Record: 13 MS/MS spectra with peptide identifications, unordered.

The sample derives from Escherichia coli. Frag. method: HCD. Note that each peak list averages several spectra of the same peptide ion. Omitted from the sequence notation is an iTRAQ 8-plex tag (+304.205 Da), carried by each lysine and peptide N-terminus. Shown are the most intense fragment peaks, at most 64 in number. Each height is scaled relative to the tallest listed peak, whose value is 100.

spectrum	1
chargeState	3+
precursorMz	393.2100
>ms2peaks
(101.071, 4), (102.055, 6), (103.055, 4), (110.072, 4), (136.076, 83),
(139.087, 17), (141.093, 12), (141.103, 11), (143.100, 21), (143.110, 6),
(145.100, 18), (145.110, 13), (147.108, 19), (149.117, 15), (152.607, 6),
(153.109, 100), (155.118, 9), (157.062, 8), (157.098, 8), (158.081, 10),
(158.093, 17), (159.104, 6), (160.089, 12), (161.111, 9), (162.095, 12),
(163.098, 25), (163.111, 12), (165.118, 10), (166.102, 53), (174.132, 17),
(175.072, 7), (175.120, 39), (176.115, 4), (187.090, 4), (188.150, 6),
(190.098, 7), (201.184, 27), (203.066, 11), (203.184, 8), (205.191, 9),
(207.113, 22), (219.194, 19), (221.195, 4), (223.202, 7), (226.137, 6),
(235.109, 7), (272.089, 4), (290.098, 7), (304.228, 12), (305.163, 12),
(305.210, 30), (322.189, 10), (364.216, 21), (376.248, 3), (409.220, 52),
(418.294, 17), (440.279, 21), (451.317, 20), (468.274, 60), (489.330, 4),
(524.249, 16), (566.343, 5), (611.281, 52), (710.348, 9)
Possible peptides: {"YVSDSFR": 0.99}
Mods: only the fixed ones
Calculated monoisotopic mass: 1176.6082 Da
Ions assigned: {"y1": 175.120, "y2": 322.189, "y3": 409.220, "y4": 524.249, "y5": 611.281, "y6": 710.348, "b1": 468.274, "y1-NH3": 158.093, "y2-NH3": 305.163, "a1": 440.279, "int. SDS-H2O": 272.089, "int. SDS": 290.098, "immonium Y": 136.076, "intact tag": 305.210}

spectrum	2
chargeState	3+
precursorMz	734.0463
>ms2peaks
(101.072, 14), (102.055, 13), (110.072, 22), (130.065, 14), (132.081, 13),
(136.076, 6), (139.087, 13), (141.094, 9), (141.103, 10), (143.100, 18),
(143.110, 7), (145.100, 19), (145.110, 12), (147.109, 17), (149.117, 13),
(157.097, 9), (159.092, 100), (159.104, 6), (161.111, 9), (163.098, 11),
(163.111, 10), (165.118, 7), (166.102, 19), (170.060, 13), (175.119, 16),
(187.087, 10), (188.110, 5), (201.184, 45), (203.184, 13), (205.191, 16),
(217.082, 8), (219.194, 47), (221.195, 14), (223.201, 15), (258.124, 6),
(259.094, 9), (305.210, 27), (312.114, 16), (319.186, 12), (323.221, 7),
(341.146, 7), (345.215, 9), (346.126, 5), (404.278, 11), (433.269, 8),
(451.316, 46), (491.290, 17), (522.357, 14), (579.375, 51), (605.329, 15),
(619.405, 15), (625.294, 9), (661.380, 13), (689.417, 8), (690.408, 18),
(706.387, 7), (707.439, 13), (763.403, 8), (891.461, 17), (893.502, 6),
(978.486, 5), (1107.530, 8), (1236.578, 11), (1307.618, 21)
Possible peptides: {"WNTGQSEEAWQGAK": 0.99}
Mods: only the fixed ones
Calculated monoisotopic mass: 2199.1170 Da
Ions assigned: {"y1": 451.316, "y2": 522.357, "y3": 579.375, "y4": 707.439, "y5": 893.502, "b1": 491.290, "b2": 605.329, "b3": 706.387, "b4": 763.403, "b5": 891.461, "b6": 978.486, "b7": 1107.530, "b8": 1236.578, "b9": 1307.618, "y4-H2O": 689.417, "y4-NH3": 690.408, "int. SEE": 346.126, "immonium Q": 101.072, "immonium E": 102.055, "immonium W": 159.092, "intact tag": 305.210}

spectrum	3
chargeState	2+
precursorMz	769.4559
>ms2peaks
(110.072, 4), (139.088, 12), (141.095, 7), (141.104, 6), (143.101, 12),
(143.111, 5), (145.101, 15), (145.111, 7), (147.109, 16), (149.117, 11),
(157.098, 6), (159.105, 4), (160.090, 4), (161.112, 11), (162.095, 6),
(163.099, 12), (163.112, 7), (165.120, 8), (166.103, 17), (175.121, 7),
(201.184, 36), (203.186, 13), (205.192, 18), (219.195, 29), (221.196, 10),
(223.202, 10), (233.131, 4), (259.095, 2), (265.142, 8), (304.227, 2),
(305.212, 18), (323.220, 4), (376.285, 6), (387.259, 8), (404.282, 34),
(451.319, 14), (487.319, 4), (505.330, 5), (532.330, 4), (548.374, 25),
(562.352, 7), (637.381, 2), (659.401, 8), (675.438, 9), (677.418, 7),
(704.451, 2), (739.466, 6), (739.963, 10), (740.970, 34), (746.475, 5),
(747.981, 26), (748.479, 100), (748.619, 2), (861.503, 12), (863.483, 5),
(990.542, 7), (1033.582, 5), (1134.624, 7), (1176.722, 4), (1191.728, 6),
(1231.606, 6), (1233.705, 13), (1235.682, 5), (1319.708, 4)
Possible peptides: {"VTGLADEPK": 0.99}
Mods: only the fixed ones
Calculated monoisotopic mass: 1536.8973 Da
Ions assigned: {"y1": 451.319, "y2": 548.374, "y3": 677.418, "y5": 863.483, "y7": 1033.582, "y8": 1134.624, "b1": 404.282, "b2": 505.330, "b3": 562.352, "b4": 675.438, "b5": 746.475, "b6": 861.503, "b7": 990.542, "y3-H2O": 659.401, "b2-H2O": 487.319, "a1": 376.285, "intact tag": 305.212}

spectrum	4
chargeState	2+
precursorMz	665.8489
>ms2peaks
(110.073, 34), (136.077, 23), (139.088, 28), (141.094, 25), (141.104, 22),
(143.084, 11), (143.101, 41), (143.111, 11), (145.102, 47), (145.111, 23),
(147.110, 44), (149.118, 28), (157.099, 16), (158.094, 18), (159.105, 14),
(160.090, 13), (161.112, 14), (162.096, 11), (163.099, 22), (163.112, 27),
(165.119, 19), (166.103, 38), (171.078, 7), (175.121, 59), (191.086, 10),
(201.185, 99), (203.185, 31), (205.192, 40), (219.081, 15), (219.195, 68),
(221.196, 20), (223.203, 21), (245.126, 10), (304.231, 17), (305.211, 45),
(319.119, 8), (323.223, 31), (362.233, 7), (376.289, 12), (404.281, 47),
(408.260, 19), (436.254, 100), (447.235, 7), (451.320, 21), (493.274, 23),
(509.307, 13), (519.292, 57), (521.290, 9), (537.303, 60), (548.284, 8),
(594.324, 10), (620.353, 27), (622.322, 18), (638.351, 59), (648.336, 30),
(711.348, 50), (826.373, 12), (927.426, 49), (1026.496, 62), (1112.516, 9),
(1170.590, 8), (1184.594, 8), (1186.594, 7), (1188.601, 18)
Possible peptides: {"VTDYTNASR": 0.99}
Mods: only the fixed ones
Calculated monoisotopic mass: 1329.6831 Da
Ions assigned: {"y1": 175.121, "y4": 447.235, "y5": 548.284, "y6": 711.348, "y7": 826.373, "y8": 927.426, "b1": 404.281, "b3": 620.353, "y1-NH3": 158.094, "y2-NH3": 245.126, "a1": 376.289, "immonium Y": 136.077, "intact tag": 305.211}

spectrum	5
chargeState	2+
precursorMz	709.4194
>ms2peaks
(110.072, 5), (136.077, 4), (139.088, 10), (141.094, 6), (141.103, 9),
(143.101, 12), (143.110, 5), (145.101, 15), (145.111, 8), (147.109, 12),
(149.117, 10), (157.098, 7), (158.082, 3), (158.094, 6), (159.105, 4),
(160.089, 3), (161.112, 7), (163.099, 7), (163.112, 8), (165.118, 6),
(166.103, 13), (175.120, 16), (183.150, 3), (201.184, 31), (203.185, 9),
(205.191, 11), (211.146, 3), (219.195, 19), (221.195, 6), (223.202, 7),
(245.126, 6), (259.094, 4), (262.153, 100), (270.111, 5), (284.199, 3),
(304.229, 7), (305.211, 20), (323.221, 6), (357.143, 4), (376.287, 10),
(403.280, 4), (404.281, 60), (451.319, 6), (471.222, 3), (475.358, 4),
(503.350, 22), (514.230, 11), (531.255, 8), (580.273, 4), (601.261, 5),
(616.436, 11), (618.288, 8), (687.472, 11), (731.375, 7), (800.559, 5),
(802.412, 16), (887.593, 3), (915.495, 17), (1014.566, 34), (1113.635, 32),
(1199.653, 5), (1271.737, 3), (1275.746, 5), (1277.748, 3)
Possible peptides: {"VVIAISPGDSR": 0.99}
Mods: only the fixed ones
Calculated monoisotopic mass: 1416.8243 Da
Ions assigned: {"y1": 175.120, "y2": 262.153, "y5": 531.255, "y6": 618.288, "y7": 731.375, "y8": 802.412, "y9": 915.495, "y10": 1014.566, "b1": 404.281, "b2": 503.350, "b3": 616.436, "b4": 687.472, "b5": 800.559, "b6": 887.593, "y1-NH3": 158.094, "y2-NH3": 245.126, "y5-NH3": 514.230, "y6-NH3": 601.261, "a1": 376.287, "a2": 475.358, "int. PGD": 270.111, "int. VIA": 284.199, "int. SPGD": 357.143, "intact tag": 305.211}

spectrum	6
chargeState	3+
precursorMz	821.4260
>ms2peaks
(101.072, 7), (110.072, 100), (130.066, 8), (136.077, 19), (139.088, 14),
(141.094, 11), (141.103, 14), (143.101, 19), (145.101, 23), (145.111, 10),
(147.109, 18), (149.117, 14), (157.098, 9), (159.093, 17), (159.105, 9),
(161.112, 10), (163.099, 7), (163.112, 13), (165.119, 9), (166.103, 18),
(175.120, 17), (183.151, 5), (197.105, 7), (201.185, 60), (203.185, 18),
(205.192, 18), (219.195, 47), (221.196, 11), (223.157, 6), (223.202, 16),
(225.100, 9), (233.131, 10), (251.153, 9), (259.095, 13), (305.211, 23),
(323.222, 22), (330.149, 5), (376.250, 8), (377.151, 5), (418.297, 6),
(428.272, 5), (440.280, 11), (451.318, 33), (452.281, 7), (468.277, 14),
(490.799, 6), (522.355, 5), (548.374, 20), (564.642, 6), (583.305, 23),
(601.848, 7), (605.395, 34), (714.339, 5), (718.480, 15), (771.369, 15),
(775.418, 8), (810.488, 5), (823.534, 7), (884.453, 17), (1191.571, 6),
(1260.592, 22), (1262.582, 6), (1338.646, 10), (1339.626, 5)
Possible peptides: {"YDMGLFNDPYSHLGPK": 0.99}
Mods: only the fixed ones
Calculated monoisotopic mass: 2461.2561 Da
Ions assigned: {"y1": 451.318, "y2": 548.374, "y3": 605.395, "y4": 718.480, "y5^2": 428.272, "y8^2": 601.848, "b1": 468.277, "b2": 583.305, "b4": 771.369, "b5": 884.453, "b8": 1260.592, "b9-H2O": 1339.626, "a1": 440.280, "int. FND": 377.151, "immonium H": 110.072, "immonium Y": 136.077, "intact tag": 305.211}

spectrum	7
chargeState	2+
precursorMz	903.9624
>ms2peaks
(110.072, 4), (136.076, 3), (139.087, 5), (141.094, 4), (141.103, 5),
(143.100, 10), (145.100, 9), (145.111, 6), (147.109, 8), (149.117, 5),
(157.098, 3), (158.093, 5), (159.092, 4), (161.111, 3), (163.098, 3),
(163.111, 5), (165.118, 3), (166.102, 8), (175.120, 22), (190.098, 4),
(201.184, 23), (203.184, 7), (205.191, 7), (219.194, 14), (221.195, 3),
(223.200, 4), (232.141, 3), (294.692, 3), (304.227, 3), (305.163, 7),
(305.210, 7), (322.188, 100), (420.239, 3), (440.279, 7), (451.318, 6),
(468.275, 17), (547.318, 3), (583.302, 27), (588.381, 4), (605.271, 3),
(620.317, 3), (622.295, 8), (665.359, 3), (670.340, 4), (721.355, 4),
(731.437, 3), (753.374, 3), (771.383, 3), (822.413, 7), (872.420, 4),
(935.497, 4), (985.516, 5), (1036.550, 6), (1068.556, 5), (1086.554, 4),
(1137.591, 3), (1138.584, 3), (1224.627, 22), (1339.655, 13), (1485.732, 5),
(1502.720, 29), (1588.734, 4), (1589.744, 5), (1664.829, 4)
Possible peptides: {"YDSTTLTVGAGDFR": 0.99}
Mods: only the fixed ones
Calculated monoisotopic mass: 1805.9102 Da
Ions assigned: {"y1": 175.120, "y2": 322.188, "y6": 622.295, "y7": 721.355, "y8": 822.413, "y9": 935.497, "y10": 1036.550, "y11": 1137.591, "y12": 1224.627, "y13": 1339.655, "b1": 468.275, "b2": 583.302, "b3": 670.340, "b4": 771.383, "b5": 872.420, "b6": 985.516, "b7": 1086.554, "b12": 1485.732, "y1-NH3": 158.093, "y2-NH3": 305.163, "y6-NH3": 605.271, "b4-H2O": 753.374, "b7-H2O": 1068.556, "a1": 440.279, "int. VG": 157.098, "immonium Y": 136.076, "intact tag": 305.210, "y11+i": 1138.584}

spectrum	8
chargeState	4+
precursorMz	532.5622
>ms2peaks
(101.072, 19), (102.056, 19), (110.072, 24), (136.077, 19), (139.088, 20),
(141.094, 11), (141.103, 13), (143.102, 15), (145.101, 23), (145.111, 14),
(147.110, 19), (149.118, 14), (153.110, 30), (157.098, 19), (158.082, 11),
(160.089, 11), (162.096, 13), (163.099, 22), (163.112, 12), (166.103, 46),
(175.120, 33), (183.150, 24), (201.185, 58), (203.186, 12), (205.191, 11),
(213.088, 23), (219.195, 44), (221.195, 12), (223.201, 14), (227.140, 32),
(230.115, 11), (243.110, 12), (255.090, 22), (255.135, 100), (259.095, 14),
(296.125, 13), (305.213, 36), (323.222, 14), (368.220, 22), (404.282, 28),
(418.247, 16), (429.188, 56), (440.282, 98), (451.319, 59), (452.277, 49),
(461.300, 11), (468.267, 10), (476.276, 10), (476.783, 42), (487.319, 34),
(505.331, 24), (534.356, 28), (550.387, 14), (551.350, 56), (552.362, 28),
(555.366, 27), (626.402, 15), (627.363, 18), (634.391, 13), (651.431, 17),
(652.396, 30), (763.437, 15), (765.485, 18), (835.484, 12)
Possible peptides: {"VTFLPINQESAATK": 0.90}
Mods: only the fixed ones
Calculated monoisotopic mass: 2126.2197 Da
Ions assigned: {"y1": 451.319, "y2": 552.362, "b1": 404.282, "b2": 505.331, "b3": 652.396, "b4": 765.485, "y2-H2O": 534.356, "b2-H2O": 487.319, "b3-H2O": 634.391, "immonium Q": 101.072, "immonium E": 102.056, "intact tag": 305.213}

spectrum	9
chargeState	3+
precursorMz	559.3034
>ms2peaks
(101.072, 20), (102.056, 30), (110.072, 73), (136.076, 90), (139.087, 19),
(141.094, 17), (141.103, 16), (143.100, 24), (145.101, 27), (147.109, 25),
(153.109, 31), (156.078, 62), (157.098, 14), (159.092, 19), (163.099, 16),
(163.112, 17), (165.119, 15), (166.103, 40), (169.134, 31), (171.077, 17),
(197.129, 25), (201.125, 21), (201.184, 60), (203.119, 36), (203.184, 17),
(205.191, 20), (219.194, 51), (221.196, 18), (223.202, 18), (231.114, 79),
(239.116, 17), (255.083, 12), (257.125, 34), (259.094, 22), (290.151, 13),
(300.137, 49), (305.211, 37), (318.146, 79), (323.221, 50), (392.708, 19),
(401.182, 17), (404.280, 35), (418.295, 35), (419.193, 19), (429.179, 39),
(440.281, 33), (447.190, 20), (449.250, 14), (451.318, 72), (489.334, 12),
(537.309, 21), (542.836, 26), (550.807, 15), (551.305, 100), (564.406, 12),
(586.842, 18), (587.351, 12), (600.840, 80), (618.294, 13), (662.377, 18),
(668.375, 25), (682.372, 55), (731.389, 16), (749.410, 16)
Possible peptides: {"VSGNSPVIFDVTH": 0.90}
Mods: only the fixed ones
Calculated monoisotopic mass: 1674.8884 Da
Ions assigned: {"y1": 156.078, "y2": 257.125, "y5": 618.294, "y6": 731.389, "b1": 404.280, "b4": 662.377, "b5": 749.410, "y2-H2O": 239.116, "immonium H": 110.072, "intact tag": 305.211}

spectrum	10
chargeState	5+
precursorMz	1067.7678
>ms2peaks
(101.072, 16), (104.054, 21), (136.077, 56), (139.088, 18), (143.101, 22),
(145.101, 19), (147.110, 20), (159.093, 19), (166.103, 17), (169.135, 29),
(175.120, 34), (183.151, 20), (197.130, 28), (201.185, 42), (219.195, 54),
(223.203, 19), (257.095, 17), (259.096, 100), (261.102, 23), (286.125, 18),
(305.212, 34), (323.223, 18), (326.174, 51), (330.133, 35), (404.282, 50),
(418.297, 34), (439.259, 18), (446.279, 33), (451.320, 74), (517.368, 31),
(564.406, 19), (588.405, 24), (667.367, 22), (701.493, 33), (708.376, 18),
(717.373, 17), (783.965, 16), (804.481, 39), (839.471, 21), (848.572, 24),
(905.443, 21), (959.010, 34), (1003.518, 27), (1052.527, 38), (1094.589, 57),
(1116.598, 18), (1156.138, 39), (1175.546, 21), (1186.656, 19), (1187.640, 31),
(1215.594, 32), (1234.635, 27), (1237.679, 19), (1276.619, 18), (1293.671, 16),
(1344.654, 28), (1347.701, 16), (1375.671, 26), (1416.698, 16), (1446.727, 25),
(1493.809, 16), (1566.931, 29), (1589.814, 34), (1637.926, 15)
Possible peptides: {"VSFSYDGN[Deamidated]TVTLPVEIAEGLTAGQVGLPMGMSGIAPVLAGAHLEDLK": 0.90}
Mods: deamidation on N8
Calculated monoisotopic mass: 5333.8029 Da
Ions assigned: {"y1": 451.320, "y2": 564.406, "y8": 1186.656, "y12": 1566.931, "y12^2": 783.965, "y13": 1637.926, "y20^2": 1156.138, "b1": 404.282, "b6": 1003.518, "b8": 1175.546, "b9": 1276.619, "b10": 1375.671, "b12": 1589.814, "int. PMG": 286.125, "int. PVE": 326.174, "int. LPVE": 439.259, "immonium Q": 101.072, "immonium M": 104.054, "immonium Y": 136.077, "intact tag": 305.212}

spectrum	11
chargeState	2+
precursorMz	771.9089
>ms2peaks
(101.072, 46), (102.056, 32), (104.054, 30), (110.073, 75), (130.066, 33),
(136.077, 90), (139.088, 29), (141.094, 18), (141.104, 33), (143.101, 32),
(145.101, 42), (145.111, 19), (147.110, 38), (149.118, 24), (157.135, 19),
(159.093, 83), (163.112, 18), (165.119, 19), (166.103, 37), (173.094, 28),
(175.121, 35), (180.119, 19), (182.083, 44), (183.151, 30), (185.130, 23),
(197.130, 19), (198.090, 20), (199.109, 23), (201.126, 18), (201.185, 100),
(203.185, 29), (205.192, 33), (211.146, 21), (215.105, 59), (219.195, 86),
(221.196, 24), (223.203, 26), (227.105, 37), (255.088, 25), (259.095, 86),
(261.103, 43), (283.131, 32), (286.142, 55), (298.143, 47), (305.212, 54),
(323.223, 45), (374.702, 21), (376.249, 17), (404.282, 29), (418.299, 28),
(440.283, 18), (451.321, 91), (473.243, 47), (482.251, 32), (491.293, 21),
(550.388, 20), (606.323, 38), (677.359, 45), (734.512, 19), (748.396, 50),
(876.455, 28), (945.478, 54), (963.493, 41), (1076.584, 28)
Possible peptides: {"WDAAQSLLATY": 0.99}
Mods: only the fixed ones
Calculated monoisotopic mass: 1541.8033 Da
Ions assigned: {"y1": 182.083, "y2": 283.131, "b1": 491.293, "b2": 606.323, "b3": 677.359, "b4": 748.396, "b5": 876.455, "b6": 963.493, "b7": 1076.584, "b6-H2O": 945.478, "immonium Q": 101.072, "immonium Y": 136.077, "immonium W": 159.093, "intact tag": 305.212}

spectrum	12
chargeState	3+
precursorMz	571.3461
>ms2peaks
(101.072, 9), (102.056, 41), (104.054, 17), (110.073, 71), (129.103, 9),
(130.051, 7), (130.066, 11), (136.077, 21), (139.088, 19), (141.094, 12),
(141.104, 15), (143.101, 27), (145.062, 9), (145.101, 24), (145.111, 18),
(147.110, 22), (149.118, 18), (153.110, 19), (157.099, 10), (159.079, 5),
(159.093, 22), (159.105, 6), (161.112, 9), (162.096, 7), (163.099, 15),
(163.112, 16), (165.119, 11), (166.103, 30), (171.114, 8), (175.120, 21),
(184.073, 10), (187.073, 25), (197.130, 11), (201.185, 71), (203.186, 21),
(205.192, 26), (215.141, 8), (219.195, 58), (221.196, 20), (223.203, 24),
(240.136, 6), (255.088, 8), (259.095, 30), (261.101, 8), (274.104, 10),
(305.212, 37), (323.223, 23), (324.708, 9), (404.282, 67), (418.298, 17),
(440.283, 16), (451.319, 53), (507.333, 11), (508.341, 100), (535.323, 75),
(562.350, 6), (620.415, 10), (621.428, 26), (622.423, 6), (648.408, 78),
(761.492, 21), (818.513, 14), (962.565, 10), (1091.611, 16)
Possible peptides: {"VMLLGSGELGK": 0.99}
Mods: only the fixed ones
Calculated monoisotopic mass: 1711.0164 Da
Ions assigned: {"y1": 451.319, "y2": 508.341, "y3": 621.428, "b1": 404.282, "b2": 535.323, "b3": 648.408, "b4": 761.492, "b5": 818.513, "b7": 962.565, "b8": 1091.611, "a2": 507.333, "a3": 620.415, "int. SGE": 274.104, "immonium E": 102.056, "immonium M": 104.054, "intact tag": 305.212, "y3+i": 622.423}

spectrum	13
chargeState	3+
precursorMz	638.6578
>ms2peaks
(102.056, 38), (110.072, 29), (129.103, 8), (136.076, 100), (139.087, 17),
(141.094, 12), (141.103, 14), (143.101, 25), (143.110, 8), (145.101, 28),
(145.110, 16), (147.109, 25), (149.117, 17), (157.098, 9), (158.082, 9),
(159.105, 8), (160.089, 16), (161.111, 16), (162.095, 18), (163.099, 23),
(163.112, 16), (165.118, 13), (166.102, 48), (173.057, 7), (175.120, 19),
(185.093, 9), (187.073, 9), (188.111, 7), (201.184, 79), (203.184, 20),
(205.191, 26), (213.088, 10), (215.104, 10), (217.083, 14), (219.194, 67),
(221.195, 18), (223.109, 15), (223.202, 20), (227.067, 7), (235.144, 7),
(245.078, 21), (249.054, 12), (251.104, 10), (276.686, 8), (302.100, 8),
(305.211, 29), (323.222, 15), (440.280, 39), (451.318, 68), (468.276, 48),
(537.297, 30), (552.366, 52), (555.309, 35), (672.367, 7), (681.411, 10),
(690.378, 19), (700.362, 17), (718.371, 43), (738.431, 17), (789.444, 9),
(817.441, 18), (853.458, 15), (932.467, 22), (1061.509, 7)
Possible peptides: {"YSYVDEN[Deamidated]GETK": 0.99}
Mods: deamidation on N7
Calculated monoisotopic mass: 1912.9516 Da
Ions assigned: {"y1": 451.318, "y2": 552.366, "y2^2": 276.686, "y3": 681.411, "y4": 738.431, "y5": 853.458, "b1": 468.276, "b2": 555.309, "b3": 718.371, "b4": 817.441, "b5": 932.467, "b6": 1061.509, "b2-H2O": 537.297, "b3-H2O": 700.362, "a1": 440.280, "a3": 690.378, "a4": 789.444, "int. EN[Deamidated]G": 302.100, "immonium E": 102.056, "immonium Y": 136.076, "intact tag": 305.211}